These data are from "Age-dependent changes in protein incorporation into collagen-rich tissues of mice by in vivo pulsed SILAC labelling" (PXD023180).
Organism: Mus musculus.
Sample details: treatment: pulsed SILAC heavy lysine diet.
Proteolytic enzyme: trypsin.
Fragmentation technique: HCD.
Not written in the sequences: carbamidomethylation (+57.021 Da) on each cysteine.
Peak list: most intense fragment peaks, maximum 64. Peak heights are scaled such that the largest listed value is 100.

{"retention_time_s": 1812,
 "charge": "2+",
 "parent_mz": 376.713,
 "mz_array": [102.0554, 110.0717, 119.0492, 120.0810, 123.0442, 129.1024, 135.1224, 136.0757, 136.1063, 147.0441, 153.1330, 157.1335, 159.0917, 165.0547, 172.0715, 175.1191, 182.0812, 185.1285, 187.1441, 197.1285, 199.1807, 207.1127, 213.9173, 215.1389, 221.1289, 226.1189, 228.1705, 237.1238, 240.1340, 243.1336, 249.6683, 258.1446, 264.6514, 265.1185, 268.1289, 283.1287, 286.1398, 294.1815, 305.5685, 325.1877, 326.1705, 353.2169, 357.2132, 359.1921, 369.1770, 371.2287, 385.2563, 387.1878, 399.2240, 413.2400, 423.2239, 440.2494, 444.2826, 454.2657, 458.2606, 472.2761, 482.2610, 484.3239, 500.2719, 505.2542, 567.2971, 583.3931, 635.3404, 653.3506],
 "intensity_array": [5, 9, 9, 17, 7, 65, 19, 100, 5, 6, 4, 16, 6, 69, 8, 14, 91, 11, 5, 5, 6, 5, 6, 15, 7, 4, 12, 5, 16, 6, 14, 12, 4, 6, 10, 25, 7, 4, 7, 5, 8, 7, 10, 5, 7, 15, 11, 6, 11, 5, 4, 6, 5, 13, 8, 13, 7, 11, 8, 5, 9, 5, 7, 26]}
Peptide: LATTALY, likely, 80%
Neutral mass: 751.411 Da
Ion assignments: 136.0757 [Y immonium] | 182.0812 [y1] | 157.1335 [a2] | 185.1285 [b2] | 458.2606 [b5] | 440.2494 [b5-H2O]